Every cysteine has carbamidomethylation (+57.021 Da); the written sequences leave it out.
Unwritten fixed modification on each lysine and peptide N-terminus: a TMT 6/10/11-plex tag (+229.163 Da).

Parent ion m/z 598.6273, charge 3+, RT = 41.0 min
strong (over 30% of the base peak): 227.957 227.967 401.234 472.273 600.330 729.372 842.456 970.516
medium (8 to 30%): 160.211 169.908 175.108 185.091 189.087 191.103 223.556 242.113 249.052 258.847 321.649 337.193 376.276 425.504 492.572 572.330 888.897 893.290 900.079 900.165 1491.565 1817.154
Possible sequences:
1. NGAQELQNTTTESTA	0.99
Formula: C69[13C]4H121N20[15N]O31
Monoisotopic mass: 1792.8642 Da
Error: -2.3 ppm
Share of listed intensity explained: 44%
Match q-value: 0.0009
From protein: LD37574p (yps, Q95RE4)
Organism: Drosophila melanogaster
Measured neutral mass: 1792.860 Da
Order not fixed by the main ion series: N1-G2, N8-S13, T14-A15
Interpreted peaks: 189.09 (int ST); 191.10 (y2); 401.23 (b2); 472.27 (b3); 600.33 (b4); 729.37 (b5); 842.46 (b6); 970.52 (b7)

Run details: The sample was sourced from Drosophila melanogaster. The protein sample was treated with trypsin for digestion. Instrument and fragmentation method: Orbitrap Fusion, HCD.